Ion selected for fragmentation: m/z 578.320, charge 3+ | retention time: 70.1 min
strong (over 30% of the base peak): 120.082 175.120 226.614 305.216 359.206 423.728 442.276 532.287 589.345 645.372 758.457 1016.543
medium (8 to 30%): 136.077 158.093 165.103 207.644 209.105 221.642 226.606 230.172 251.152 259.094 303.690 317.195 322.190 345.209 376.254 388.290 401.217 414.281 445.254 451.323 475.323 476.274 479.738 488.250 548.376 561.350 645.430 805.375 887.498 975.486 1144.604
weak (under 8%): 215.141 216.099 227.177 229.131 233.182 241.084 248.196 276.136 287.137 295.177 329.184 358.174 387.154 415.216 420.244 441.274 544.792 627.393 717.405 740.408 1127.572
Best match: (+304.21)-HFQEELLSQAAR (99%)
Mods: a TMTpro tag on the N-terminus
Calculated mass: 1731.9229 Da
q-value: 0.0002
Precursor neutral mass: 1731.938 Da
Order taken from the database: none
Marked peaks: 120.082 -> imm(F), 158.093 -> y1-NH3+, 175.120 -> y1+, 216.099 -> int. SQ, 221.642 -> b1++, 227.177 -> int. LL, 229.131 -> y2-NH3+, 241.084 -> int. EE-H2O, 259.094 -> int. EE, 276.136 -> int. FQ, 287.137 -> int. SQA, 295.177 -> b2++, 305.216 -> tag ion, 317.195 -> y3+, 329.184 -> int. LSQ, 358.174 -> int. SQAA, 359.206 -> b3++, 387.154 -> int. QEE, 414.281 -> a1+, 415.216 -> b4-NH3++, 423.728 -> b4++, 442.276 -> b1+, 445.254 -> y4+, 479.738 -> b5-NH3++, 488.250 -> b5++, 532.287 -> y5+, 544.792 -> b6++, 561.350 -> a2+, 589.345 -> b2+, 645.372 -> y6+, 717.405 -> b3+, 758.457 -> y7+, 887.498 -> y8+, 975.486 -> b5+, 1016.543 -> y9+, 1127.572 -> y10-NH3+, 1144.604 -> y10+

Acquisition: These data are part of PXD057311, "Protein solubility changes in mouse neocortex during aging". The biological source of the sample is Mus musculus. Sample conditions: run type: fraction series; material: neocortex; fraction: basic pH fraction 64. The proteins underwent trypsin digestion. The fragmentation method was HCD, and the measurements were made on Orbitrap Exploris 480.